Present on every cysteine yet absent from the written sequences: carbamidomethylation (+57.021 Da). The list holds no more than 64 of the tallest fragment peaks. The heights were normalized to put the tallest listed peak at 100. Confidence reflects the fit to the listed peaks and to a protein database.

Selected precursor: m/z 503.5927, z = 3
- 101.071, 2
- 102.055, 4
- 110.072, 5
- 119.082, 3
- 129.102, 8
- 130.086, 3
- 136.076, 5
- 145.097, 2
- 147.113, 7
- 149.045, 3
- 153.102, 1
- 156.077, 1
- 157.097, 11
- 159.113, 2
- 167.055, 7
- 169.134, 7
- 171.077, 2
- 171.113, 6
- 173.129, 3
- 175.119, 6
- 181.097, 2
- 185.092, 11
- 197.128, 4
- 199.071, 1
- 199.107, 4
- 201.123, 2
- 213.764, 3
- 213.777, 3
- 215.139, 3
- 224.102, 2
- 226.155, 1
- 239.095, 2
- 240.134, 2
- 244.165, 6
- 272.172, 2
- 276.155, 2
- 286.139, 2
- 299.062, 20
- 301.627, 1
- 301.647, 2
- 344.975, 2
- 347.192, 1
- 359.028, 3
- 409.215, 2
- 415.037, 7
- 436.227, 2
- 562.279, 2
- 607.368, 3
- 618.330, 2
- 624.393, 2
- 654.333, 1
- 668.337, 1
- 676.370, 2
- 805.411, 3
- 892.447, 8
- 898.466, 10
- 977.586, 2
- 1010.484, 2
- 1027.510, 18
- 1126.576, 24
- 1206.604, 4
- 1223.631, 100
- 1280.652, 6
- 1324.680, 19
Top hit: SPTPVENCPVRPR
Probability: 99%
Elemental formula: C63H105N21O20S; Monoisotopic mass: 1507.7565 Da; Error: -0.2 ppm; Backbone bonds with an ion: 8 of 12; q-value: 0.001; Observed mass: 1507.756 Da
Fragment annotation: 102.055 immonium E, 157.097 a2, 169.134 internal PV-CO, 171.113 internal PT-CO, 175.119 y1, 181.097 internal PT-H2O, 185.092 b2, 197.128 internal PV, 199.107 internal PT, 272.172 y2, 286.139 b3, 607.368 y5-NH3, 624.393 y5, 654.333 y11-NH3^2, 898.466 y7, 1010.484 y8-NH3, 1027.510 y8, 1126.576 y9, 1206.604 y10-NH3, 1223.631 y10, 1324.680 y11

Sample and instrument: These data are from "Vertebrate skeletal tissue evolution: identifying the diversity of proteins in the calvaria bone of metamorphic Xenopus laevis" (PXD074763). Species: Xenopus laevis. Stage NF60 calvaria cleaned with collagenase/trypsin and dried, chondroitinase-treated, then extracted sequentially with 4 M guanidine (E1) and 0.5 M EDTA (E2). SP3 cleanup and trypsin digestion, reversed-phase nanoLC on UltiMate 3000 with Q Exactive HF-X, HCD. Sample details: material: calvaria bone (frontoparietal); time: stage NF60 (metamorphic tadpole). Proteins were digested with trypsin. Mass spectrometer: Q Exactive HF-X. These are deconvoluted peaks, so an ion of higher charge, the precursor included, can appear at its 1+ m/z.